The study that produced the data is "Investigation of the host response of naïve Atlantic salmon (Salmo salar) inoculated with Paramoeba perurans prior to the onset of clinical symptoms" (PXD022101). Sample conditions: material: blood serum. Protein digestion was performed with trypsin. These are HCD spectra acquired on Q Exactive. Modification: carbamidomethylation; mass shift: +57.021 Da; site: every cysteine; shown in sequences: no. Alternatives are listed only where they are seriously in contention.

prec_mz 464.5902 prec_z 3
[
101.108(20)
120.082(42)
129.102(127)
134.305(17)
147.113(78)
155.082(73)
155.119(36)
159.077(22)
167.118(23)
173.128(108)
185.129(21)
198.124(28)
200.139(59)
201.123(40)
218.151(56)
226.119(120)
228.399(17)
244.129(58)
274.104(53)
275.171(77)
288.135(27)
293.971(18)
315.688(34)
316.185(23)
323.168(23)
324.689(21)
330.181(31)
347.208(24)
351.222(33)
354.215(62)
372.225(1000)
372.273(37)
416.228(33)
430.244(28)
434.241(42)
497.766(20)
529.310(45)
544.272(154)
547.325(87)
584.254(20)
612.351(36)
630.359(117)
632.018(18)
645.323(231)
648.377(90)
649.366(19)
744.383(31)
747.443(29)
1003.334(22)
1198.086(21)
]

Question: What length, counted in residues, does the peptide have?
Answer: It contains 14 residues.

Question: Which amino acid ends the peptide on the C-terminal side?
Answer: Lysine [K].

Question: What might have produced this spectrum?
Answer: KAFSLTVTGDPGAK
Reliability: secure, 99%
Other possibilities: nothing close

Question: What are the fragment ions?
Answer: y4+ (372.225), y7+ (645.323), y6+ (544.272), y1-H2O+ (129.102), internal-PGA (226.119), b6-H2O+ (630.359), b6+ (648.377), b5+ (547.325), y1+ (147.113), y3+ (275.171), internal-PG (155.082), y4-H2O+ (354.215), b2+ (200.139), y5++ (244.129), y2+ (218.151), internal-TGD (274.104), b5-H2O+ (529.310), b4+ (434.241), immonium F (120.082), y2-NH3+ (201.123), b6-H2O++ (315.688), b4-H2O+ (416.228), b3-NH3+ (330.181), y8+ (744.383), b7+ (747.443), b3+ (347.208), y7++ (323.168), internal-TG (159.077), b6++ (324.689), a1+ (101.108)

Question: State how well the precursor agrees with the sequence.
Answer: The theoretical m/z is 464.5892, which gives an error of +2.3 ppm.

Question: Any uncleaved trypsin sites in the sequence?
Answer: 1, after K1.